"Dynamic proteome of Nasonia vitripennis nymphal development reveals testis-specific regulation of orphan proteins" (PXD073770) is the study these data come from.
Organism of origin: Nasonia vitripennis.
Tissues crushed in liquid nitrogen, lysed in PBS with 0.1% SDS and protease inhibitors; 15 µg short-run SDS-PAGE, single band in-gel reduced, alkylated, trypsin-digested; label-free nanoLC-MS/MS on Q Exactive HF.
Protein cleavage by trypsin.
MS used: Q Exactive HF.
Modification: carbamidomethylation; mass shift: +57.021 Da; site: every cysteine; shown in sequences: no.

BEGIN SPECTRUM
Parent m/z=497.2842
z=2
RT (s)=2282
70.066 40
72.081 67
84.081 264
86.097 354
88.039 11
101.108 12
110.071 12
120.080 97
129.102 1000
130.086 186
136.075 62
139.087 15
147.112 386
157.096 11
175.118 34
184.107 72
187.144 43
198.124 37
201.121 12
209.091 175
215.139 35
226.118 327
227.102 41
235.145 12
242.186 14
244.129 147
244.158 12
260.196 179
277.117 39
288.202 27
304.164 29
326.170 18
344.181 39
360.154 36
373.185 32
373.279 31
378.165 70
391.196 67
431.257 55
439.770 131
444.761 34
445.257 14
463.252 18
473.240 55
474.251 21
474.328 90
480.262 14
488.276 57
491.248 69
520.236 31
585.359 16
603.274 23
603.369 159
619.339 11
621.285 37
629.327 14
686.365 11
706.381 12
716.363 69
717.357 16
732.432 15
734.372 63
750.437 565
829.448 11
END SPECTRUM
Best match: DKFETIIK, confident, 99%
Modified residues: none
Chemical formula: C46H76N10O14
Intensity explained: 85%
Backbone bonds with an ion: 7 of 7
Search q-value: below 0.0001
Organism: Nasonia vitripennis
Measured neutral mass: 992.554 Da
Matched peaks: 84.081 immonium K-NH3, 86.097 immonium L/I, 88.039 a1, 101.108 immonium K, 120.080 immonium F, 129.102 y1-H2O, 130.086 y1-NH3, 147.112 y1, 187.144 int TI-CO, 215.139 int TI, 226.118 b2-H2O, 227.102 b2-NH3, 242.186 y2-H2O, 244.129 b2, 260.196 y2, 277.117 int FE, 326.170 int ETI-H2O, 344.181 int ETI, 360.154 int FET-H2O, 373.185 b3-H2O, 373.279 y3, 378.165 int FET, 391.196 b3, 431.257 y7-NH3++, 439.770 y7++, 474.328 y4, 488.276 p-H2O++, 491.248 int FETI, 520.236 b4, 585.359 y5-H2O, 603.274 b5-H2O, 603.369 y5, 621.285 b5, 716.363 b6-H2O, 732.432 y6-H2O, 734.372 b6, 750.437 y6, 829.448 b7-H2O